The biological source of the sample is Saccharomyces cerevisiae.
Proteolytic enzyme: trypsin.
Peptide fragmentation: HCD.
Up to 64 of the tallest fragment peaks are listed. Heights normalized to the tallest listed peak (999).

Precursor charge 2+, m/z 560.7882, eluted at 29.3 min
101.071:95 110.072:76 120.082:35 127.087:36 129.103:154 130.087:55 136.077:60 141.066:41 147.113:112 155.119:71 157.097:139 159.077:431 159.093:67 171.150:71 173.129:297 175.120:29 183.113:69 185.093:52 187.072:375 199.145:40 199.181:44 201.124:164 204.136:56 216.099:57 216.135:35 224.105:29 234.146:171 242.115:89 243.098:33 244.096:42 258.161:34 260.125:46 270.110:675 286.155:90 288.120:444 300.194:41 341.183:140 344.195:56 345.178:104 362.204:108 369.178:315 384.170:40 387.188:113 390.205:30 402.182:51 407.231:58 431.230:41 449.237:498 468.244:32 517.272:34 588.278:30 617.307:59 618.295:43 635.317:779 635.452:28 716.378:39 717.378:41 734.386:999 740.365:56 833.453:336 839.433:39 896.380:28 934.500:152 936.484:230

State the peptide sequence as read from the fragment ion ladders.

Precursor: m/z 560.7882; charge: 2+; neutral mass: 1119.562 Da.

Beginning at water plus a proton (19.018), read the y ions from the C-terminus:
y1 147.113: +128.095 = K
y2 234.146: +87.033 = S
y3 362.204: +128.058 = Q
y4 449.237: +87.033 = S
y5 635.317: +186.080 = W
y6 734.386: +99.069 = V
y7 833.453: +99.067 = V
y8 934.500: +101.047 = T
From the end of the y ladder to the whole peptide (MH+): 186.07 = maybe W, or A + D, or E + G; order not shown

With a proton (1.007) as the starting point, the b ladder from the N-terminus reads:
b? 187.072: +186.065 = maybe W, or A + D, or E + G; order not shown
b? 288.120: +101.048 = T
b? 387.188: +99.068 = V

The steps fix [gap 186.065]TVVWSQSK, where a mass stands for residues that they leave open.

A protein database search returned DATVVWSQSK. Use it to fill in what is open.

Gap 186.065 -> DA (186.064)
The whole peptide comes to 1119.556 Da, against 1119.562 measured.

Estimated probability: 0.99
Annotated peaks:
147.113: y(1)
234.146: y(2)
362.204: y(3)
449.237: y(4)
635.317: y(5)
734.386: y(6)
833.453: y(7)
934.500: y(8)
187.072: b(2)
288.120: b(3)
387.188: b(4)
129.103: y(1)-H2O
130.087: y(1)-NH3
216.135: y(2)-H2O
344.195: y(3)-H2O
345.178: y(3)-NH3
431.230: y(4)-H2O
617.307: y(5)-H2O
618.295: y(5)-NH3
716.378: y(6)-H2O
270.110: b(3)-H2O
369.178: b(4)-H2O
468.244: b(5)-H2O
159.077: a(2)
260.125: a(3)
171.150: int VV-CO
173.129: int TV-CO
183.113: int TV-H2O
199.145: int VV
201.124: int TV
216.099: int SQ
258.161: int VW-CO
286.155: int VW
300.194: int TVV
101.071: imm. Q
159.093: imm. W